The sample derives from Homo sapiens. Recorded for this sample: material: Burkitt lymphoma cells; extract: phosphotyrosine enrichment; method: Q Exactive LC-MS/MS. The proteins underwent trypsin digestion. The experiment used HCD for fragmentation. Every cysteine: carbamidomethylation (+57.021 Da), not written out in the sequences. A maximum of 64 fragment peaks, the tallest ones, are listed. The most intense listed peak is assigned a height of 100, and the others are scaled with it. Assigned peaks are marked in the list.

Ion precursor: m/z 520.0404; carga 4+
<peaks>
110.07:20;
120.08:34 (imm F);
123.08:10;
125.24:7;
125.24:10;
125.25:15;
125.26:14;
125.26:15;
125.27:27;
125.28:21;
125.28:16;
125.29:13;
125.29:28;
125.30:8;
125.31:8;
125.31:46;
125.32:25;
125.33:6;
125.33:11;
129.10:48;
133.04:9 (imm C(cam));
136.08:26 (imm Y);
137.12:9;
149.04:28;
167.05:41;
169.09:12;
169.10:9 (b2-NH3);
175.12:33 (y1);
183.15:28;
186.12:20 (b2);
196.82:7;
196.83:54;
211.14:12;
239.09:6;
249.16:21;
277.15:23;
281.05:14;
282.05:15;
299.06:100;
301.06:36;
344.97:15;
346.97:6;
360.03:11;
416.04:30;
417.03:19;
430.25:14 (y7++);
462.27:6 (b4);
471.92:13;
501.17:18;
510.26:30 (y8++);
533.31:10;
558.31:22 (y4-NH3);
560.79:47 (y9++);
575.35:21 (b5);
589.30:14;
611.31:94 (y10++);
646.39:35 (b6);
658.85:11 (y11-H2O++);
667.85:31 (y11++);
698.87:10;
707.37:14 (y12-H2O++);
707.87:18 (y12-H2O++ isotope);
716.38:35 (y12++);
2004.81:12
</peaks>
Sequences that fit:
1. GKLYLAPLTTCGNLPFRR 0.99
Modified residues: only the fixed ones; Elemental formula: C94H153N27O24S; Calculated monoisotopic mass: 2076.1303 Da; Cleavages seen: 10 of 17; Species: Homo sapiens; Order not fixed by the main ion series: G1-K2, L3-Y4, G12-R17